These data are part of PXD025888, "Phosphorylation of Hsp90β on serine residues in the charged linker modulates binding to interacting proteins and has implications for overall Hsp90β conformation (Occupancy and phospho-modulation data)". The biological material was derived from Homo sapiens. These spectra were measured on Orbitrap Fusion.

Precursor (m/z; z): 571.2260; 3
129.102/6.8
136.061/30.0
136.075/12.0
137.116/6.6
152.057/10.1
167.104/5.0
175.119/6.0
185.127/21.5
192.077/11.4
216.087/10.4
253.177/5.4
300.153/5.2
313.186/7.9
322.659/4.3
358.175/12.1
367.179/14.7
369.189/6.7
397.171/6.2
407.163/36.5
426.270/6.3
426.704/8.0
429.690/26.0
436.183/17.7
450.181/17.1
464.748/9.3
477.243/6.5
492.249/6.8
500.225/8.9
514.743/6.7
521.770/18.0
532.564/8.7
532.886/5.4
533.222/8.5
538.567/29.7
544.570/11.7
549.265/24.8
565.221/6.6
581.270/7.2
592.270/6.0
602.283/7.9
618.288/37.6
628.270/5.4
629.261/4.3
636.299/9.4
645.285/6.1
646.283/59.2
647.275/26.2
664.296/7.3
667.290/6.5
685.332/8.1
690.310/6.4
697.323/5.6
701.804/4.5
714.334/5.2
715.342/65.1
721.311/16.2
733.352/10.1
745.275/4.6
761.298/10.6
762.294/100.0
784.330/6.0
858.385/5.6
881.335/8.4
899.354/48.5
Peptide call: DR[Label:13C(6)15N(4)]DYSDHPS[Phospho]GGSYR[Label:13C(6)15N(4)]
Probability: 0.99
Other candidates: none
Mods: a heavy SILAC label on R2, phosphorylation on S9 and a heavy SILAC label on R14
Molecular formula: C54[13C]12H95N14[15N]8O29P
Precursor neutral mass: 1710.656 Da
Ions assigned:
- 136.075: Imm-Y
- 185.127: y1
- 358.175: y7-H3PO4 2+
- 397.171: b3
- 407.163: y7 2+
- 426.704: y8-H3PO4 2+
- 450.181: b7 2+
- 492.249: y4
- 532.886: y13 3+
- 533.222: y13 3+ M+1
- 538.567: precursor-H3PO4 3+
- 549.265: y5
- 565.221: precursor-H2O 3+
- 618.288: y6-H3PO4
- 629.261: b5-H2O
- 647.275: b5
- 715.342: y7-H3PO4
- 745.275: b6-NH3
- 762.294: b6
- 881.335: b7-H2O
- 899.354: b7